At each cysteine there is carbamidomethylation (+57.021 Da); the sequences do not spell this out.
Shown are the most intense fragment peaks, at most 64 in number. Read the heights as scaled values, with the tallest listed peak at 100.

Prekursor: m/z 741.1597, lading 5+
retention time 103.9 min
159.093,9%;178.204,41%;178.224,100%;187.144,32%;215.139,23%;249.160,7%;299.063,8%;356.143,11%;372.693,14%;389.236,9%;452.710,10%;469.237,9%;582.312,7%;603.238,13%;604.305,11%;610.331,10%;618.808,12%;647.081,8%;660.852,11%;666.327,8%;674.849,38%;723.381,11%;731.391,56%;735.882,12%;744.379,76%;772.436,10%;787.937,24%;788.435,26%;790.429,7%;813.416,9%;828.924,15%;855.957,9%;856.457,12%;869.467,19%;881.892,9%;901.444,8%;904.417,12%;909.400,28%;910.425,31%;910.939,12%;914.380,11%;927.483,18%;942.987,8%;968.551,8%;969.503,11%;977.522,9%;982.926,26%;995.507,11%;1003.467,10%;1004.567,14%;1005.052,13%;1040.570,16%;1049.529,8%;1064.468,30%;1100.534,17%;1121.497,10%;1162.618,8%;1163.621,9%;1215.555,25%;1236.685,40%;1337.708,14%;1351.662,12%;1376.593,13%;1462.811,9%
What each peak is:
- 159.093: immonium W
- 356.143: internal-PEE
- 372.693: y6++
- 389.236: y3
- 452.710: y7++
- 666.327: b11-NH3++
- 674.849: b11++
- 731.391: b12++
- 744.379: y6
- 787.937: b13++
- 788.435: b13++ 13C
- 869.467: b14++
- 904.417: y7
- 909.400: y15++
- 942.987: b15++
- 982.926: y16++
- 1003.467: y8
- 1049.529: b9
- 1064.468: y17++
- 1215.555: y10
Peptide call: KTDKDYLGQWLLIYFGFTHCPDVCPEELEK
P(correct): 90%
Mods: only the fixed ones
Elemental formula: C170H249N39O50S2
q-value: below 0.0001
Residues whose order the peaks leave open: K1-Q9, W10-L11, G16-C20, P21-D22, P25-E27, L28-K30

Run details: This sample is of Homo sapiens origin. Experimental condition: strain: HEK293T; material: cells; genotype: mysterin RING finger and RZ finger mutant (H4014N/H4509A) overexpression; extract: K-ε-GG ubiquitin remnant peptide enrichment. Cleaved with trypsin. Acquired on Orbitrap Fusion Lumos with HCD.